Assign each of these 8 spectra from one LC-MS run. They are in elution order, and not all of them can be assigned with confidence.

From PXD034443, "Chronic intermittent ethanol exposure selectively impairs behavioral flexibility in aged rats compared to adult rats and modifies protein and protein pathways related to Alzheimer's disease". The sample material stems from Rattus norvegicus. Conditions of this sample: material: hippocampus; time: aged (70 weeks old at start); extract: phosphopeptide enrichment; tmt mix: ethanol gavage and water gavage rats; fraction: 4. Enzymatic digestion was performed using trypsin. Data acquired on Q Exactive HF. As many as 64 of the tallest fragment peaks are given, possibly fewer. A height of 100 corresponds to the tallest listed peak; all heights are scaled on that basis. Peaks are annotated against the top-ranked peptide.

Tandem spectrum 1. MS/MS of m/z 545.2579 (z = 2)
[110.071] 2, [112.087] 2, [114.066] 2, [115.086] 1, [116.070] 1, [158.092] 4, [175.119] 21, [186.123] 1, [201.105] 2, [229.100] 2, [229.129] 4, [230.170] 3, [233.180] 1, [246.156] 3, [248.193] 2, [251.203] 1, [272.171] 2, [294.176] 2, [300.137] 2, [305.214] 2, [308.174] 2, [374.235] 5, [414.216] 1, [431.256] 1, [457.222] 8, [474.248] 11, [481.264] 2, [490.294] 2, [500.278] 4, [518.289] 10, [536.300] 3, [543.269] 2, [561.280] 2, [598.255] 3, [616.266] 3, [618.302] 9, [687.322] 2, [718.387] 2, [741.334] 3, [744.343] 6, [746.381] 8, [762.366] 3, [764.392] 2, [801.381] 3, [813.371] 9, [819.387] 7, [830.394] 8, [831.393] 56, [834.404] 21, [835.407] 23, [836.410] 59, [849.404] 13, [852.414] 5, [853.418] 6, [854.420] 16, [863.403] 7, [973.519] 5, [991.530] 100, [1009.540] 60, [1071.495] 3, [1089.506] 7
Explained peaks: y1+ +R (175.119) | y2+ +A (246.156) | y4+ +PM (474.248) | y5+ +S (561.280) | y6+ +G (618.302) | b3+ +(+304.21)-S(+79.97)GS (616.266) | y1-NH3+ (158.092) | y2-NH3+ (229.129) | y4-NH3+ (457.222) | y5-H2O+ (543.269) | b2-H3PO4+ (431.256) | b3-H3PO4+ (518.289) | b3-H2O+ (598.255) | b5-H3PO4+ (746.381) | prec+ (1089.506) | R-NH3 immonium (112.087) | whole tag (305.214)
Interpretation: (+304.21)-S(+79.97)GSPMAR
Match confidence: 0.99
PTMs: a TMTpro tag on the N-terminus and phosphorylation on S1
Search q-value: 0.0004
Precursor neutral mass: 1088.501 Da
Order not shown by the fragments: P4-M5

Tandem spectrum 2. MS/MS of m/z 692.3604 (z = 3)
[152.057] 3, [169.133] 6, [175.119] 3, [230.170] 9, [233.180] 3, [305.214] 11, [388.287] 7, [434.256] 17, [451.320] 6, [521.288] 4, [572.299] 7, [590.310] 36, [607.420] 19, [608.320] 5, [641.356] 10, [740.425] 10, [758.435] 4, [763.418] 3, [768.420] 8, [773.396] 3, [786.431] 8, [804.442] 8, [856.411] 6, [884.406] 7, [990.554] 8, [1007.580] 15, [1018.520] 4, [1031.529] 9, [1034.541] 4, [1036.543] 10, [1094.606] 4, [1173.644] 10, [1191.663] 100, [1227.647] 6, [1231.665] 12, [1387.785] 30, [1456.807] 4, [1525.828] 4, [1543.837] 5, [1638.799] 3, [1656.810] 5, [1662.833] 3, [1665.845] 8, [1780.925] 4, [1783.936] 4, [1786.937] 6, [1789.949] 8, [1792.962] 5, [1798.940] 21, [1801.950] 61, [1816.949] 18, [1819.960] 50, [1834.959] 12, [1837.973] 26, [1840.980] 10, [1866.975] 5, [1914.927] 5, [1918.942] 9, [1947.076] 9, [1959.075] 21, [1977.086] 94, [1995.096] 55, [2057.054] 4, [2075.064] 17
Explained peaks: y1+ +K(+304.21) (451.320) | y2+ +R (607.420) | y6+ (1007.580) | y7+ +S (1094.606) | y8+ +P (1191.663) | y10+ +PV (1387.785) | b1+ +(+304.21)-E (434.256) | b2+ +S (521.288) | b5+ +S(+79.97)PV (884.406) | y6-NH3+ (990.554) | y8-H2O+ (1173.644) | y11-H3PO4+ (1456.807) | y12-H3PO4+ (1543.837) | b3-H3PO4+ (590.310) | b5-H3PO4+ (786.431) | a5+ (856.411) | prec+ (2075.064) | whole tag (305.214)
Interpretation: (+304.21)-ESS(+79.97)PVPSPTSDRK(+304.21)
Match confidence: 0.98
PTMs: a TMTpro tag on the N-terminus, phosphorylation on S3 and a TMTpro tag on K13
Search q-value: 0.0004
Precursor neutral mass: 2074.059 Da
Order not shown by the fragments: P4-V5, P8-D11

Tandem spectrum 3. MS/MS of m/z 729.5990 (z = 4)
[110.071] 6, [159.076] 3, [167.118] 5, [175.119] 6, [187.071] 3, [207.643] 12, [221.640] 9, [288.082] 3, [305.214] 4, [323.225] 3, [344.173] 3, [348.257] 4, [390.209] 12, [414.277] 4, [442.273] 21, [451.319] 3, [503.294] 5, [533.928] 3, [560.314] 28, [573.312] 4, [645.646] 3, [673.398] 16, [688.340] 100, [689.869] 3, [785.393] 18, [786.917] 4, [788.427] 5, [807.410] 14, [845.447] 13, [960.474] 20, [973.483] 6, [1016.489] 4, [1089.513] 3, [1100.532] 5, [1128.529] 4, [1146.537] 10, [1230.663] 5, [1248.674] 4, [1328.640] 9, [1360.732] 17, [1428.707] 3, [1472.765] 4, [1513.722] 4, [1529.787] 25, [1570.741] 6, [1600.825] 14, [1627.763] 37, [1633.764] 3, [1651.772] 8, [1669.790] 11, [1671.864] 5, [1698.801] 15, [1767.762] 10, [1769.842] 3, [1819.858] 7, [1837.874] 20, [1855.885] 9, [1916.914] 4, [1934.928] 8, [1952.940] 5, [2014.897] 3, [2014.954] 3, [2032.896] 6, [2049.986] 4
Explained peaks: y1+ +R (175.119) | y4+ +GSA (390.209) | y5+ +L (503.294) | y6+ +G (560.314) | y7+ +L (673.398) | y8+ +D (788.427) | y9+ +G (845.447) | y10+ +D (960.474) | y11+ +E (1089.513) | y12+ +G (1146.537) | b1+ +(+304.21)-H (442.273) | b1++ (221.640) | b6+ (1100.532) | b8+ +LD (1328.640) | b11+ +GAG (1513.722) | b12+ +G (1570.741) | b13+ +G (1627.763) | b14+ +A (1698.801) | b15+ +A (1769.842) | y12-H2O+ (1128.529) | b8-H3PO4+ (1230.663) | b12-H3PO4+ (1472.765) | b13-H3PO4+ (1529.787) | b14-H3PO4+ (1600.825) | b15-H3PO4+ (1671.864) | a1+ (414.277) | int SA (159.076) | int GE (187.071) | int DGD (288.082) | H immonium (110.071) | whole tag (305.214)
Interpretation: (+304.21)-HRST(+79.97)PHLDGAGGGAAGEDGDLGLGSAR
Match confidence: 0.60
Lower-ranked matches: (+304.21)-HRS(+79.97)TPHLDGAGGGAAGEDGDLGLGSAR, 0.40
Precursor neutral mass: 2914.367 Da

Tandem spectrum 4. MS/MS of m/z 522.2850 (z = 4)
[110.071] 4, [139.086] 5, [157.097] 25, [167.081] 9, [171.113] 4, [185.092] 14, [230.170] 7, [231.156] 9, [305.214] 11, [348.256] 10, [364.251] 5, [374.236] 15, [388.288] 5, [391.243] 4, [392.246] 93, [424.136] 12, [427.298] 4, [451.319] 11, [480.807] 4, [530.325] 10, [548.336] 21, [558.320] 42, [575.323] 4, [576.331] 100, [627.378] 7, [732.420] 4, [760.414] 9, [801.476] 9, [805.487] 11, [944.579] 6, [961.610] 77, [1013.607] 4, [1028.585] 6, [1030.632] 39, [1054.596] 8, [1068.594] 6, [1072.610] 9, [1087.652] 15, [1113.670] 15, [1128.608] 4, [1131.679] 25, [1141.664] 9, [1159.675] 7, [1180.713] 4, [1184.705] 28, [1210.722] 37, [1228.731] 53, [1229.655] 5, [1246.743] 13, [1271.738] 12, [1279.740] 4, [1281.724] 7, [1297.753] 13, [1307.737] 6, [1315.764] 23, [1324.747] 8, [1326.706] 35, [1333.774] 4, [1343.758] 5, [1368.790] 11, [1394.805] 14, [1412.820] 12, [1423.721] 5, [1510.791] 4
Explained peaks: y1+ +K(+304.21) (451.319) | y6+ (961.610) | y7+ +S(+79.97) (1128.608) | y8+ +T (1229.655) | y9+ +P (1326.706) | y11+ +PS (1510.791) | b1+ +(+304.21)-S (392.246) | b3+ +PS (576.331) | b5+ +PS (760.414) | y6-NH3+ (944.579) | y7-H3PO4+ (1030.632) | y8-H3PO4+ (1131.679) | y9-H3PO4+ (1228.731) | y10-H3PO4+ (1315.764) | y11-H3PO4+ (1412.820) | b3-H2O+ (558.320) | a1+ (364.251) | a3+ (548.336) | a5+ (732.420) | int PS-CO (157.097) | int PS-H2O (167.081) | int PS (185.092) | whole tag (305.214)
Interpretation: (+304.21)-SPSPSPTS(+79.97)PGSLRK(+304.21)
Match confidence: 0.90
PTMs: a TMTpro tag on the N-terminus, phosphorylation on S8 and a TMTpro tag on K14
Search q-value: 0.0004
Precursor neutral mass: 2085.111 Da
Order not shown by the fragments: P2-S3, P4-S5, P9-R13

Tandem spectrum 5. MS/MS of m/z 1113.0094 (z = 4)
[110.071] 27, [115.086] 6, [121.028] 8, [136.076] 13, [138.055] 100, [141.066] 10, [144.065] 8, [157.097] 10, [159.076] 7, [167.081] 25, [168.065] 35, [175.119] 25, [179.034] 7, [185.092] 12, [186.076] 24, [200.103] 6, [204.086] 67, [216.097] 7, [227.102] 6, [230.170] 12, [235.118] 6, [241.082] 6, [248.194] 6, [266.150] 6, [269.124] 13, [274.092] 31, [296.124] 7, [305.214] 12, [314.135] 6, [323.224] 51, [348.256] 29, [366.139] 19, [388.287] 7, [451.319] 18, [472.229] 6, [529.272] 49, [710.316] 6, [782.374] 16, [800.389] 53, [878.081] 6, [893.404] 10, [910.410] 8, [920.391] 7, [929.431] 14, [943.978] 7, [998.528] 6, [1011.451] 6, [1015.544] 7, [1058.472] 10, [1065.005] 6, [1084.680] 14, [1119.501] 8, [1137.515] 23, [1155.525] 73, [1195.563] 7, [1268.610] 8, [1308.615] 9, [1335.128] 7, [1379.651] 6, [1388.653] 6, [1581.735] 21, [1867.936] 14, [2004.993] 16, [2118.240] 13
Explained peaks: y1+ +R (175.119) | y4+ +PQE (529.272) | y7+ +PSS (800.389) | y8+ +E (929.431) | y9+ +E (1058.472) | y10+ +P (1155.525) | y11+ +L (1268.610) | y14+ +PSE (1581.735) | y18++ (1011.451) | y7-H2O+ (782.374) | y10-H2O+ (1137.515) | y12-H2O+ (1379.651) | a1+ (348.256) | int PPA (266.150) | int PSE-H2O (296.124) | int PSE (314.135) | H immonium (110.071) | Y immonium (136.076) | whole tag (305.214)
Interpretation: (+304.21)-ASQPS(+79.97)PPAHEAGYSTLAQSYTSDHPSELPEEPSSPQER
Match confidence: 0.80
Lower-ranked matches: (+304.21)-AS(+79.97)QPSPPAHEAGYSTLAQSYTSDHPSELPEEPSSPQER, 0.05; another sequence or form, 0.15
Precursor neutral mass: 4448.008 Da

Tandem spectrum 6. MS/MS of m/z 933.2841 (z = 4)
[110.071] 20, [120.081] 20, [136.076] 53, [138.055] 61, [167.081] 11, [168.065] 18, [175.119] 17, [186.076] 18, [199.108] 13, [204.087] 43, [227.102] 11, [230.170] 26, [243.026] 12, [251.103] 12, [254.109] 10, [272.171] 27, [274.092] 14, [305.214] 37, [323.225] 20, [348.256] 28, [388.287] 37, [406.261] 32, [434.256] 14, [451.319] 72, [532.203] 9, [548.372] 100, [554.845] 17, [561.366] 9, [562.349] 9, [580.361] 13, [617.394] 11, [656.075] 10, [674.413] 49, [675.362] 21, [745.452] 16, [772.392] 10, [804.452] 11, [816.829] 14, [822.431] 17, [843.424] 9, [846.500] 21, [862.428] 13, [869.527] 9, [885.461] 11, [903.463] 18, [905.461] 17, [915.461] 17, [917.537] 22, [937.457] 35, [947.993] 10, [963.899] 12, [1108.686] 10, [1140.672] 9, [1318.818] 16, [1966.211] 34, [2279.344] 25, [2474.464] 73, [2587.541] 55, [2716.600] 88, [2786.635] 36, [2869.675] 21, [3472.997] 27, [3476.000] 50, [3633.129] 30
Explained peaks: y1+ +K(+304.21) (451.319) | y2+ +P (548.372) | y4+ +GS(+79.97) (772.392) | y5+ +A (843.424) | b1+ +(+304.21)-E (434.256) | b4+ +LEK(+304.21) (1108.686) | b4++ (554.845) | b6+ +PI (1318.818) | b9+ +QSK(+304.21) (1966.211) | b9+++ (656.075) | b14+ (2474.464) | b15+ +I (2587.541) | b17+ +QA (2786.635) | y3-H3PO4+ (617.394) | y4-H3PO4+ (674.413) | y5-H3PO4+ (745.452) | y6-H3PO4+ (846.500) | y7-H3PO4+ (917.537) | b18-H2O+ (2869.675) | a1+ (406.261) | whole tag (305.214)
Interpretation: (+304.21)-ELEK(+304.21)PIQSK(+304.21)PQSPVIQATAGS(+79.97)PK(+304.21)
Match confidence: 0.99
PTMs: a TMTpro tag on the N-terminus, a TMTpro tag on K4, a TMTpro tag on K9, phosphorylation on S21 and a TMTpro tag on K23
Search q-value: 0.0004
Precursor neutral mass: 3729.107 Da
Order not shown by the fragments: L2-K4, P5-I6, Q7-K9, P10-V14, Q16-A17, G20-S21

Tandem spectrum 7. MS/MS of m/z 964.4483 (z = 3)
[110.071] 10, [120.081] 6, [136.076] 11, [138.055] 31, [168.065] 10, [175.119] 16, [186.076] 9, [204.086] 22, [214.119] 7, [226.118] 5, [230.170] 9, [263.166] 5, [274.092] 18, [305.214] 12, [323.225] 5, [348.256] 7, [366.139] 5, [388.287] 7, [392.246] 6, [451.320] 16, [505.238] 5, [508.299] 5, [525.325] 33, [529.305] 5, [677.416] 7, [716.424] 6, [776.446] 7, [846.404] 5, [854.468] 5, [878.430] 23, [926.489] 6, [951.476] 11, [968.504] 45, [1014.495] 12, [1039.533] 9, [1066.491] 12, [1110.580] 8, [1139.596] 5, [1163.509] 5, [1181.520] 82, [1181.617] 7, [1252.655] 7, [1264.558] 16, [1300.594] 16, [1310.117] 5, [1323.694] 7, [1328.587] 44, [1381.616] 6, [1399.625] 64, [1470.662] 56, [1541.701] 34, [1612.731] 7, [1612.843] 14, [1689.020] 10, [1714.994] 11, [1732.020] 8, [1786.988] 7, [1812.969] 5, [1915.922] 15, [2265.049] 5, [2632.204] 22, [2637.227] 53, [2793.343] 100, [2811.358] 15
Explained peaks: y1+ +R (175.119) | y4+ +PPR (525.325) | y4++ (263.166) | b1+ +(+304.21)-S (392.246) | b2+ +H (529.305) | b5+ +SFD (878.430) | b6++ +M (505.238) | b7+ +G (1066.491) | b8+ +D (1181.520) | b9+ +F (1328.587) | b10+ +A (1399.625) | b11+ +A (1470.662) | b12+ +A (1541.701) | b13+ +A (1612.731) | y4-NH3+ (508.299) | y9-H3PO4+ (968.504) | y10-H3PO4+ (1039.533) | y11-H3PO4+ (1110.580) | y12-H3PO4+ (1181.617) | y13-H3PO4+ (1252.655) | y14-H3PO4+ (1323.694) | y17-H3PO4+ (1612.843) | y20-H3PO4+ (1915.922) | y23-H3PO4+ (2265.049) | b8-H2O+ (1163.509) | b10-H2O+ (1381.616) | b24-H3PO4++ (1310.117) | a9+ (1300.594) | int AAA (214.119) | int APG (226.118) | H immonium (110.071) | F immonium (120.081) | Y immonium (136.076) | whole tag (305.214)
Interpretation: (+304.21)-SHSFDMGDFAAAAAAAPGGYS(+79.97)PPRR
Match confidence: 0.99
PTMs: a TMTpro tag on the N-terminus and phosphorylation on S21
Precursor neutral mass: 2890.323 Da
Order not shown by the fragments: S3-D5, A14-S21, P22-R24

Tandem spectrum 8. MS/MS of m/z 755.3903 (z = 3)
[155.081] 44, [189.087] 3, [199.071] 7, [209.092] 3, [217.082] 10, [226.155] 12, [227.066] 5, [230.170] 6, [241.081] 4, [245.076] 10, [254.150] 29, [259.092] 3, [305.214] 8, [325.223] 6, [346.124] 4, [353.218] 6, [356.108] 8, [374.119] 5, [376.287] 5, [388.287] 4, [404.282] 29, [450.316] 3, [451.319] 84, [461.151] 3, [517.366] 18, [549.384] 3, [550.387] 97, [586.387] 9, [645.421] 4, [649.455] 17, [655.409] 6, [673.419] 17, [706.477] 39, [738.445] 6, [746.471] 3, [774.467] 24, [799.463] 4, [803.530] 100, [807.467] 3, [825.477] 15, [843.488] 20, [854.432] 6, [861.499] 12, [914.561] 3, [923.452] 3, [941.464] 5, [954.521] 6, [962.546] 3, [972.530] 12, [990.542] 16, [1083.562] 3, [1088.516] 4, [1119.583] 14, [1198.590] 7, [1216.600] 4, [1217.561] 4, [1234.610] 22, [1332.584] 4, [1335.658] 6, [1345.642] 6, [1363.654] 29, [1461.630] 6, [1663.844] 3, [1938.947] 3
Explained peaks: y1+ +K(+304.21) (451.319) | y2+ +V (550.387) | y3+ +V (649.455) | y4+ +G (706.477) | y5+ +P (803.530) | b1+ +(+304.21)-V (404.282) | b2+ +L (517.366) | b7+ (1088.516) | b8+ +E (1217.561) | b9+ +D (1332.584) | b10+ +E (1461.630) | y6-H2O+ (914.561) | b3-H3PO4+ (586.387) | b4-H3PO4+ (673.419) | b5-H3PO4+ (774.467) | b5-H2O+ (854.432) | b6-H3PO4+ (861.499) | b6-H2O+ (941.464) | b7-H3PO4+ (990.542) | b8-H3PO4+ (1119.583) | b9-H3PO4+ (1234.610) | b10-H3PO4+ (1363.654) | a1+ (376.287) | int PG (155.081) | int ST (189.087) | int SE-H2O (199.071) | int SE (217.082) | int ED-H2O (227.066) | int EE-H2O (241.081) | int ED (245.076) | int PGV (254.150) | int EE (259.092) | int SEE (346.124) | int PGVV (353.218) | int EED-H2O (356.108) | int EED (374.119) | int SEED (461.151) | whole tag (305.214)
Interpretation: (+304.21)-VLS(+79.97)STSEEDEPGVVK(+304.21)
Match confidence: 0.75
Lower-ranked matches: (+304.21)-VLSS(+79.97)TSEEDEPGVVK(+304.21), 0.20
Precursor neutral mass: 2263.149 Da